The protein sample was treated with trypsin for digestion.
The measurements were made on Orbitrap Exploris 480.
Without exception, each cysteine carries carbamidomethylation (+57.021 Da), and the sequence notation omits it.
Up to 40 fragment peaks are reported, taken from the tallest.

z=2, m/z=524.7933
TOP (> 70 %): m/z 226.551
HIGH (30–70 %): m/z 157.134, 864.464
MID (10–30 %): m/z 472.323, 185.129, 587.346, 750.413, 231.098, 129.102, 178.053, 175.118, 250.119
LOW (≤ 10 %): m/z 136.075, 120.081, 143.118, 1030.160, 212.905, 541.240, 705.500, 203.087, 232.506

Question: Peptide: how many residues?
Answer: Length: 9 residues.

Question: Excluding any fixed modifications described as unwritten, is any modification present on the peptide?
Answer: No, none.

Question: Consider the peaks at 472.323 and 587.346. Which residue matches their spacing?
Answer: Gap 115.023: aspartate (D), residue mass 115.027.

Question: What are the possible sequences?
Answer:
1. AINYDALIR (confidence 99%)

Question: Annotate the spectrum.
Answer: 136.075 = immonium Y | 157.134 = a2 | 175.118 = y1 | 185.129 = b2 | 472.323 = y4 | 587.346 = y5 | 750.413 = y6 | 864.464 = y7

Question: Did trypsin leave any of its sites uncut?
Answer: It has none.